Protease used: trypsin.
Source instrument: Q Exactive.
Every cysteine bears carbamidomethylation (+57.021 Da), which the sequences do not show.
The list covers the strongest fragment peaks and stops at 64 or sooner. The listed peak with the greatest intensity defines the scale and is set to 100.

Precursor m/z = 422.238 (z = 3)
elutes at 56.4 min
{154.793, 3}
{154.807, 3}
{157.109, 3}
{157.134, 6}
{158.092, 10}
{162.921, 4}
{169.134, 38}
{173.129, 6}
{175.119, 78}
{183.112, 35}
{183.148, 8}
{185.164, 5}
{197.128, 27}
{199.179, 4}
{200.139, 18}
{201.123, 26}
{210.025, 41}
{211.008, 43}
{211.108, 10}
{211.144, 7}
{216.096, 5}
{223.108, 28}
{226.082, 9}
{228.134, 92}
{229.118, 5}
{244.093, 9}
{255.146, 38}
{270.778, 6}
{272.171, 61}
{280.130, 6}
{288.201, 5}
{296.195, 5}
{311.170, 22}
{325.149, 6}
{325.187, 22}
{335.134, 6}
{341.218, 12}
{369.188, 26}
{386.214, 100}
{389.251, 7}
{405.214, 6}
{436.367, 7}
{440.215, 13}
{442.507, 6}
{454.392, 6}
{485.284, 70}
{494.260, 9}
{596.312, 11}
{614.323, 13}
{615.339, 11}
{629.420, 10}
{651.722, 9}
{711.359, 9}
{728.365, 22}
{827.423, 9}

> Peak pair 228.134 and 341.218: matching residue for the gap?
Gap: 113.084 | Match: leucine or isoleucine (L/I) | Residue mass: 113.084

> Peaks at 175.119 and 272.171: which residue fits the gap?
The spacing comes out at 97.052. That corresponds to proline (P), residue mass 97.053.

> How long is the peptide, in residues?
11 amino acid residues.

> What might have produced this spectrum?
1. LNIPVNEVNPR | firm

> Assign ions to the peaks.
m/z 175.119: y1 +R
m/z 272.171: y2 +P
m/z 386.214: y3 +N
m/z 485.284: y4 +V
m/z 614.323: y5 +E
m/z 728.365: y6 +N
m/z 827.423: y7 +V
m/z 228.134: b2 +LN
m/z 341.218: b3 +I
m/z 157.109: y1-H2O
m/z 158.092: y1-NH3
m/z 255.146: y2-NH3
m/z 369.188: y3-NH3
m/z 596.312: y5-H2O
m/z 405.214: y7-H2O²⁺
m/z 211.108: b2-NH3
m/z 200.139: a2
m/z 169.134: int(PV-CO)
m/z 183.148: int(IP-CO)
m/z 197.128: int(PV)
m/z 201.123: int(EV-CO)
m/z 211.144: int(IP)
m/z 216.096: int(NE-CO)
m/z 226.082: int(NE-H2O)
m/z 229.118: int(EV)
m/z 244.093: int(NE)
m/z 311.170: int(PVN)
m/z 325.187: int(NIP)
m/z 440.215: int(PVNE)

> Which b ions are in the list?
b2 and b3.

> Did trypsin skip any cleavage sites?
None.